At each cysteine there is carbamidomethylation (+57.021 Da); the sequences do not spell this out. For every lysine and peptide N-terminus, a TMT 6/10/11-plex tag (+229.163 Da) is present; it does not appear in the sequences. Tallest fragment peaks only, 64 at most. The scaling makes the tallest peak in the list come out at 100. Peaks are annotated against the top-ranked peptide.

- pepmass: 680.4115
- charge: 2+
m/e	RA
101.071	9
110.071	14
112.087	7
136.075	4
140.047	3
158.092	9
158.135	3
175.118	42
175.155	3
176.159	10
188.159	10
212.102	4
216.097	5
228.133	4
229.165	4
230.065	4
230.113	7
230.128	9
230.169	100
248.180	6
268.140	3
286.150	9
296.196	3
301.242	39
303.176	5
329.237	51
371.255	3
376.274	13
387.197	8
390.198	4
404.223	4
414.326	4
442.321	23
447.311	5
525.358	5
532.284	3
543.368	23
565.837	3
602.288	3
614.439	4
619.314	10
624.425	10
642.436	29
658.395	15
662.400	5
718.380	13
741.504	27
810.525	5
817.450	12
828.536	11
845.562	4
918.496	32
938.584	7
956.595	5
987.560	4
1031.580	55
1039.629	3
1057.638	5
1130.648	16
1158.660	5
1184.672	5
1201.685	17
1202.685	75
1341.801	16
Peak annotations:
y1 +R: 175.118
y2 +Q: 303.176
y3 +T: 404.223
y4 +Q: 532.284
y5 +S: 619.314
y6 +V: 718.380
y7 +V: 817.450
y8 +T: 918.496
y9 +L: 1031.580
b1 +V: 329.237
b2 +L: 442.321
b3 +T: 543.368
b4 +V: 642.436
b5 +V: 741.504
b6 +S: 828.536
b7 +Q: 956.595
b8 +T: 1057.638
y1-NH3: 158.092
y2-NH3: 286.150
y3-NH3: 387.197
y5-NH3: 602.288
b3-H2O: 525.358
b4-H2O: 624.425
b6-H2O: 810.525
b7-H2O: 938.584
b8-H2O: 1039.629
a1: 301.242
a2: 414.326
a4: 614.439
internal-QT-H2O: 212.102
internal-SQ: 216.097
internal-QT: 230.113
imm. Q: 101.071
imm. R-NH3: 112.087
whole tag: 230.169
Leading candidate: VLTVVSQTQR
How sure: 0.99
Could also be: none found
Error: -0.0 ppm; Share of listed intensity explained: 69%; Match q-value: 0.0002; Protein match: Large ribosomal subunit protein uL29 (NEMVEDRAFT_v1g246818, A7SQT2); Residues: 57-66; Taxon: Nematostella vectensis; Neutral mass: 1358.808 Da; Stretches of unproven order: none

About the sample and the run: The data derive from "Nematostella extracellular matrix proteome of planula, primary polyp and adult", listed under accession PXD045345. The sample was obtained from Nematostella vectensis. The sample: material: decellularized mesoglea (extracellular matrix). Digestion enzyme: trypsin. For these measurements the instrument was Q Exactive.